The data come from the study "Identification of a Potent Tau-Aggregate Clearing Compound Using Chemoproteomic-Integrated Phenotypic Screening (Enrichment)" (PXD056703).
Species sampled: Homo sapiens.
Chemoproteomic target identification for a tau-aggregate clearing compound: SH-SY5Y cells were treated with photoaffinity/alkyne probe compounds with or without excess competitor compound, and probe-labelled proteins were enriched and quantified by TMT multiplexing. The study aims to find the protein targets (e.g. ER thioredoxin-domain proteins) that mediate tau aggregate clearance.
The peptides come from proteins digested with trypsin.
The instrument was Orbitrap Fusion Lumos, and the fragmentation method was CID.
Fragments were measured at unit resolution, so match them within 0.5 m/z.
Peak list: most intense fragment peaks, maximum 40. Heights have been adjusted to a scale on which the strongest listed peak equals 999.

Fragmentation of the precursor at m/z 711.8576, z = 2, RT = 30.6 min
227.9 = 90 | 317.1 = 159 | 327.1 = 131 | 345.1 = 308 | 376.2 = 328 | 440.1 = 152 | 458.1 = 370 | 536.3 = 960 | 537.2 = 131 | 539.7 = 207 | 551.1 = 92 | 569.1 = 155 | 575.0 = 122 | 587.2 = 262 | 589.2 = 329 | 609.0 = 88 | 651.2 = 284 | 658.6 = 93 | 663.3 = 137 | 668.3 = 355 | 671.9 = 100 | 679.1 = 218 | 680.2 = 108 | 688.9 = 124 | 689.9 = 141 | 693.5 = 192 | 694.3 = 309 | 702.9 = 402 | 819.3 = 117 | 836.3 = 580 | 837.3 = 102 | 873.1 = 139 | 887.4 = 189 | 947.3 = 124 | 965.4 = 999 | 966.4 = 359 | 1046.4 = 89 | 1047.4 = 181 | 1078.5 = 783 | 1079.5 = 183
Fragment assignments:
  376.2 y1 +K[TMT6plex]
  536.3 y2 +C[Carbamidomethyl]
  651.2 y3 +D
  836.3 y5 +QG
  965.4 y6 +E
  1078.5 y7 +I
  539.7 y7^2+
  589.2 y8^2+ +V
  668.3 y10^2+ +SA
  345.1 b4
  458.1 b5 +I
  587.2 b6 +E
  887.4 b9 +QGD
  1047.4 b10 +C[Carbamidomethyl]
  327.1 b4-H2O
  440.1 b5-H2O
  317.1 a4
  702.9 prec-H2O^2+
  537.2 y2 13C
  837.3 y5 13C
  966.4 y6 13C
  1079.5 y7 13C
Top candidate: SSAVIEQGDC[Carbamidomethyl]K[TMT6plex]
ID confidence: almost certain, 99%
Precursor mass error: -1.2 ppm
Intensity explained: 76%
Bonds covered: 8 of 10
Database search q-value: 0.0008
Protein: PH-interacting protein (PHIP, Q8WWQ0)
Position in protein: 1603-1613
Taxon: Homo sapiens